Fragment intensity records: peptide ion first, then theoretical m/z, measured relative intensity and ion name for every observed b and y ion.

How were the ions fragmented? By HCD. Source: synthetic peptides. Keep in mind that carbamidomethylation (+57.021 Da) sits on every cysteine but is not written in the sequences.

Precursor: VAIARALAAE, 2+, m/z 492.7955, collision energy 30
148.06:87.0 [y(1)]
171.11:61.0 [b(2)]
219.10:58.0 [y(2)]
284.20:8.0 [b(3)]
290.13:11.0 [y(3)]
291.69:3.0 [b(6)++]
348.23:4.0 [b(7)++]
355.23:2.0 [b(4)]
383.75:6.0 [b(8)++]
407.74:4.0 [y(8)++]
443.26:2.0 [y(9)++]
511.34:7.0 [b(5)]
582.37:10.0 [b(6)]
630.36:15.0 [y(6)]
695.46:37.0 [b(7)]
701.39:57.0 [y(7)]
766.49:73.0 [b(8)]
814.48:100.0 [y(8)]
837.53:50.0 [b(9)]
885.52:44.0 [y(9)]

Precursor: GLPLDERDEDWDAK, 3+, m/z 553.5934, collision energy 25
147.11:1.6 [y(1)]
171.11:7.8 [b(2)]
218.15:14.1 [y(2)]
519.26:4.7 [y(4)]
582.25:9.4 [y(9)++]
639.77:14.1 [y(10)++]
696.31:12.5 [y(11)++]
744.83:100.0 [y(12)++]

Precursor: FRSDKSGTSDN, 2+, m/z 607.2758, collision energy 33
133.06:60.0 [y(1)]
248.09:16.0 [y(2)]
304.18:9.0 [b(2)]
335.12:12.0 [y(3)]
440.22:8.0 [b(8)++]
483.74:12.0 [b(9)++]
506.24:28.0 [b(4)]
541.25:100.0 [b(10)++]
634.33:24.0 [b(5)]
721.36:11.0 [b(6)]
778.38:18.0 [b(7)]
879.43:8.0 [b(8)]
910.37:6.0 [y(9)]
966.46:6.0 [b(9)]
1081.49:10.0 [b(10)]

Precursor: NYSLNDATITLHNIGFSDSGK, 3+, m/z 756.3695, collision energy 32
147.11:25.0 [y(1)]
204.13:24.0 [y(2)]
278.11:100.0 [b(2)]
291.17:60.0 [y(3)]
365.15:29.0 [b(3)]
406.19:15.0 [y(4)]
493.23:35.0 [y(5)]
531.25:21.0 [y(10)++]
587.80:6.0 [y(11)++]
638.32:19.0 [y(12)++]
640.29:17.0 [y(6)]
694.86:15.0 [y(13)++]
697.32:80.0 [y(7)]
745.39:24.0 [y(14)++]
780.90:31.0 [y(15)++]
810.40:36.0 [y(8)]
838.42:27.0 [y(16)++]
895.44:42.0 [y(17)++]
924.44:56.0 [y(9)]
951.98:23.0 [y(18)++]
995.50:45.0 [y(19)++]
1061.50:73.0 [y(10)]
1174.59:31.0 [y(11)]
1275.63:62.0 [y(12)]
1388.72:20.0 [y(13)]
1489.76:19.0 [y(14)]
1560.80:5.0 [y(15)]

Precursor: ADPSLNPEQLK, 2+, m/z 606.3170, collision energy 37
147.11:10.0 [y(1)]
187.07:11.0 [b(2)]
260.20:9.0 [y(2)]
284.12:1.0 [b(3)]
307.68:1.0 [y(5)++]
371.16:2.0 [b(4)]
388.26:14.0 [y(3)]
484.24:3.0 [b(5)]
513.28:20.0 [y(9)++]
517.30:6.0 [y(4)]
598.28:2.0 [b(6)]
614.35:100.0 [y(5)]
728.39:40.0 [y(6)]
841.48:29.0 [y(7)]
928.51:48.0 [y(8)]
1025.56:11.0 [y(9)]